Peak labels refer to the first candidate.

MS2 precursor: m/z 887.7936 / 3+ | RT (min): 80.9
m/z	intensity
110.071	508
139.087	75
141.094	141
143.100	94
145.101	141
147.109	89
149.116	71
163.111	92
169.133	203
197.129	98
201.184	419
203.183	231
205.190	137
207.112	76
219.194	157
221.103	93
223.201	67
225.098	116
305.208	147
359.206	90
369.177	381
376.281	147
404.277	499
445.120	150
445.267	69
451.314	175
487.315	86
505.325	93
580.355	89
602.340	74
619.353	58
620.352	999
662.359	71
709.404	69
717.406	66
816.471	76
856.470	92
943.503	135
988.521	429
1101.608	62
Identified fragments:
y1 +K[iTRAQ8plex] 451.31
y2 +E 580.36
y3 +E 709.40
y4 +F 856.47
y5 +S 943.50
b1 +[iTRAQ8plex]-V 404.28
b2 +T 505.33
b3 +D 620.35
b4 +P 717.41
b5 +V 816.47
b7 +GD 988.52
b8 +I 1101.61
b2-18 487.32
b3-18 602.34
a1 376.28
internal-PV-28 169.13
internal-PV 197.13
internal-HS 225.10
internal-DPVG 369.18
imm H 110.07
whole tag 305.21
Proposed sequence: [iTRAQ8plex]-VTDPVGDIVSFM[Oxidation]HSFEEK[iTRAQ8plex]
P(correct): 0.99
Monoisotopic mass: 2660.3617 Da
Precursor error: -1.0 ppm
Residues whose order the peaks leave open: G6-D7, V9-H13

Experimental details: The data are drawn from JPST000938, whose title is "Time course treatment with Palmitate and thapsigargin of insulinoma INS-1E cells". The sample comes from Rattus rattus. Digestion was done with trypsin. Instrument: LTQ Orbitrap Velos; fragmentation: HCD.